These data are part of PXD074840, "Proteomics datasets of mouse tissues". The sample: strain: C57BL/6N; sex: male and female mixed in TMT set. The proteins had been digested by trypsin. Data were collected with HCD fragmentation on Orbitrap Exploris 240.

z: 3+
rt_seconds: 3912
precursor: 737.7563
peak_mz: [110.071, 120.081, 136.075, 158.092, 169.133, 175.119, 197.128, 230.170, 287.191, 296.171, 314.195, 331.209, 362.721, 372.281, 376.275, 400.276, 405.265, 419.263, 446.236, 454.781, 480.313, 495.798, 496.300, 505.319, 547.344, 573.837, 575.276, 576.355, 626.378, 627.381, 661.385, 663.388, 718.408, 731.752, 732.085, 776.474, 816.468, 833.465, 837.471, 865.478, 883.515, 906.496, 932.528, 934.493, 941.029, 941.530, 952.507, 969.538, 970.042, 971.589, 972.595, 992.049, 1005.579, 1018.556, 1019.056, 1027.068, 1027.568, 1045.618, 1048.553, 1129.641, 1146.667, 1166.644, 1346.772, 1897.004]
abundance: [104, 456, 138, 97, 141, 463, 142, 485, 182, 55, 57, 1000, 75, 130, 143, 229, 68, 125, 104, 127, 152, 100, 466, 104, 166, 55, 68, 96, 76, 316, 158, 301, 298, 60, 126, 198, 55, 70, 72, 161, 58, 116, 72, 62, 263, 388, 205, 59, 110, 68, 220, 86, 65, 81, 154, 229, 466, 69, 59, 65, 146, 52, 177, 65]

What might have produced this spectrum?
(tmt)-GIFNGFSITLK(tmt)EDGVR, probability 99%

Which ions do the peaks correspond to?
- 331.209: y3
- 230.170: tag ion
- 175.119: y1
- 120.081: immonium F
- 941.530: b13++ isotope
- 718.408: b5
- 941.029: b13++
- 400.276: b2
- 952.507: b7
- 287.191: b1
- 1346.772: y10
- 547.344: b3
- 865.478: b6
- 661.385: b4
- 1146.667: y8
- 372.281: a2
- 732.085: precursor-NH3+++
- 906.496: y14++
- 970.042: b14++ isotope
- 446.236: y4
- 158.092: y1-NH3
- 932.528: y6
- 1045.618: y7
- 575.276: y5
- 1129.641: y8-NH3
- 934.493: b7-H2O
- 731.752: precursor-H2O+++
- 969.538: b14++
- 883.515: b12++
- 573.837: y8++
- 1166.644: b9

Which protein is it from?
Solute carrier family 25 member 3 (Slc25a3, Q8VEM8), residues 97 to 112.

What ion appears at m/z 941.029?
The peak at m/z 941.029 is b13++: the first 13 residues (GIFNGFSITLKED), charge 2+.

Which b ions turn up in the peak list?
b1, b2, b3, b4, b5, b6, b7, b9, b12, b13 and b14.

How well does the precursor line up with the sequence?
Computed m/z 737.7561, giving +0.3 ppm error.